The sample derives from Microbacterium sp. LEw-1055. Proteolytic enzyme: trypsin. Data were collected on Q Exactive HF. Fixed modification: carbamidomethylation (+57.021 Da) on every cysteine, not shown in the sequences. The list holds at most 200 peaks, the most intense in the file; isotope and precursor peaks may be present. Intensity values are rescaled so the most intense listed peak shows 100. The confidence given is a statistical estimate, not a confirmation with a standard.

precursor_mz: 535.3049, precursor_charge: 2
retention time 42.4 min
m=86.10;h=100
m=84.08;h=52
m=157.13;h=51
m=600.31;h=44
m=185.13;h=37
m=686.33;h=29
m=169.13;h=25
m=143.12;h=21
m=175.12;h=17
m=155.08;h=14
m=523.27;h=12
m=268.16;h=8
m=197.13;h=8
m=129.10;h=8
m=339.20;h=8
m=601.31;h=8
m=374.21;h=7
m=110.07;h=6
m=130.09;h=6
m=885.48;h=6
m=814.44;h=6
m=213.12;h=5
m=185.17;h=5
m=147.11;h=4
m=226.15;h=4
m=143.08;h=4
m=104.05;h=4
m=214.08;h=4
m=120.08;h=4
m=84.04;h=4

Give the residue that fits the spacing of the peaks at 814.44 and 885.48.
For a gap of 71.04, the match is alanine (A), with residue mass 71.04.

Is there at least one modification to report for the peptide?
No, nothing to report.

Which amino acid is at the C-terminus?
R, arginine.

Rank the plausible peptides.
ALATLPEAQR
Estimated probability: 0.99

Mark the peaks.
imm(L/I): 86.10
a2: 157.13
y5: 600.31
b2: 185.13
y1: 175.12
b4-H2O: 339.20
y5 13C: 601.31
y3: 374.21
y8: 885.48
y7: 814.44
imm(E-H2O): 84.04

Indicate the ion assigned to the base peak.
Ion imm(L/I) is the peak at m/z 86.10: the immonium ion of leucine or isoleucine.